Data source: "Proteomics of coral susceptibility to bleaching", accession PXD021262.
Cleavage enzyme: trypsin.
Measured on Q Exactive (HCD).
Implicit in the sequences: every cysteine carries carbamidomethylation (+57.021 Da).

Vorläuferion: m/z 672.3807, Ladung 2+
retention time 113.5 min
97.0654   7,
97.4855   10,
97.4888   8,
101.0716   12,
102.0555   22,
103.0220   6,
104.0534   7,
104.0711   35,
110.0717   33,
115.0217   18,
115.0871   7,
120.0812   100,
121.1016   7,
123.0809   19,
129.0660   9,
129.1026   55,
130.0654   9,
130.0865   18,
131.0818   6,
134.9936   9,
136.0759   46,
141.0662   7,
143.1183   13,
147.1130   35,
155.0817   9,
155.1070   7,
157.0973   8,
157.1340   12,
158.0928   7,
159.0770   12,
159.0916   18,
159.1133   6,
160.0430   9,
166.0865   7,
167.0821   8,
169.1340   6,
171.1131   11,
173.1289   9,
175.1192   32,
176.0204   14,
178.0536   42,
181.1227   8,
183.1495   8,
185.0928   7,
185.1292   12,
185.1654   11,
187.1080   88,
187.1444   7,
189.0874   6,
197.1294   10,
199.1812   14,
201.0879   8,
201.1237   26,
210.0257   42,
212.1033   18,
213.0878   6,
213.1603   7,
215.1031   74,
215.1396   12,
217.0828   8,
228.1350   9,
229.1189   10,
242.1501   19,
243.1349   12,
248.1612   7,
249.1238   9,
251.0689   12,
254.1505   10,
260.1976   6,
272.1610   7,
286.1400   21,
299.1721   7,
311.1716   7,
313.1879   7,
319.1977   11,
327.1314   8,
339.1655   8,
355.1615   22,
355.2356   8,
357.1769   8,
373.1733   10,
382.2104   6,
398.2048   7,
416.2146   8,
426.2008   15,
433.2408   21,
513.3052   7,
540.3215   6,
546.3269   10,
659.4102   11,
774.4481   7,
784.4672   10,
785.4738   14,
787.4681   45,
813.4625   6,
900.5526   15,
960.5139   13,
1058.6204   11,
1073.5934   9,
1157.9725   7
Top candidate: DVASALGALINATK, 0.99
Chemical formula: C58H102N16O20
Theoretical neutral mass: 1342.7456 Da
Error: +0.9 ppm
Matched intensity: 35%
Bond coverage: 11 of 13
Residues whose order the peaks leave open: D1-V2, G7-A8
What each peak is:
y1+	147.1130
y2+	248.1612
y3+	319.1977
y4+	433.2408
y5+	546.3269
y6+	659.4102
y8+	787.4681
y9+	900.5526
y11+	1058.6204
b2+	215.1031
b3+	286.1400
b4+	373.1733
y1-H2O+	129.1026
y1-NH3+	130.0865
y4-NH3+	416.2146
b4-H2O+	355.1615
b5-H2O+	426.2008
a2+	187.1080
internal-ALG	242.1501
internal-SAL-H2O	254.1505
internal-SAL	272.1610
internal-INA	299.1721
internal-ALGA	313.1879
internal-LGAL	355.2356